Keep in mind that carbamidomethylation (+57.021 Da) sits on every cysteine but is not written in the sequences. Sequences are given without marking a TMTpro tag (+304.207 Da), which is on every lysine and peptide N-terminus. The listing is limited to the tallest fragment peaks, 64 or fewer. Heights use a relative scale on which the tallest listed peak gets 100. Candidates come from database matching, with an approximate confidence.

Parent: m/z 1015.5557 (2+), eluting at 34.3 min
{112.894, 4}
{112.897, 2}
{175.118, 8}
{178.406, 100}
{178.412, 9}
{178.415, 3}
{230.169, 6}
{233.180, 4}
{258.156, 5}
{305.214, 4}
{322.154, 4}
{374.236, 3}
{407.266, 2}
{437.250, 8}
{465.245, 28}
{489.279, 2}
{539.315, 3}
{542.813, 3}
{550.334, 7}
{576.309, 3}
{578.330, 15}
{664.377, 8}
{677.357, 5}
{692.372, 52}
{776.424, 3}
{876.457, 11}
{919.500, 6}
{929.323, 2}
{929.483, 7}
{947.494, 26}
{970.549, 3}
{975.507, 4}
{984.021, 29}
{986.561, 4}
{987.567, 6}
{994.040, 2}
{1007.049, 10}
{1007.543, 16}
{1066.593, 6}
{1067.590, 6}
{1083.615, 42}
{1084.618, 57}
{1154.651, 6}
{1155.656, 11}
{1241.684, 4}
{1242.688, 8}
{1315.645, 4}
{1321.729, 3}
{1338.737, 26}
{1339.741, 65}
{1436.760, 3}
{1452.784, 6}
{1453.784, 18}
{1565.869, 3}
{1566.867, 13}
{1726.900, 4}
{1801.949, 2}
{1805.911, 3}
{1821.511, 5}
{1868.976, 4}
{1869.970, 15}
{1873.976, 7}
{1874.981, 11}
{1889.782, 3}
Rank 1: CLNPSAPPLVTSSGVAR [confident, 99%]
Elemental formula: C81[13C]7H149N23[15N]2O27S
Mass error: +0.9 ppm
Bond coverage: 12 of 16
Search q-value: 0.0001
Protein match: Zinc finger CCHC domain-containing protein 14 (ZCCHC14, Q8WYQ9)
Protein positions: 362-378
Observed mass: 2029.097 Da
Order not shown by the fragments: P8-L9, S13-A16
Interpreted peaks:
y1 +R: 175.12
y5: 489.28
y6 +S: 576.31
y7 +T: 677.36
y8 +V: 776.42
y10 +PL: 986.56
y11 +P: 1083.62
y12 +A: 1154.65
y13 +S: 1241.68
y14 +P: 1338.74
y15 +N: 1452.78
y16 +L: 1565.87
b1 +C: 465.25
b2 +L: 578.33
b3 +N: 692.37
b5 +PS: 876.46
b6 +A: 947.49
y11-NH3: 1066.59
b6-H2O: 929.48
a1: 437.25
a2: 550.33
a3: 664.38
a6: 919.50
parent-NH3^2: 1007.05
internal PPLV: 407.27
whole tag: 305.21
parent-NH3^2 isotope: 1007.54
y11-NH3 isotope: 1067.59

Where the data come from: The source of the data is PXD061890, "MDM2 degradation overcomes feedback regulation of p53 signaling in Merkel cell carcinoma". Taxonomy: Homo sapiens. The proteins had been digested by trypsin. The fragmentation method was HCD, and the measurements were made on Orbitrap Fusion Lumos.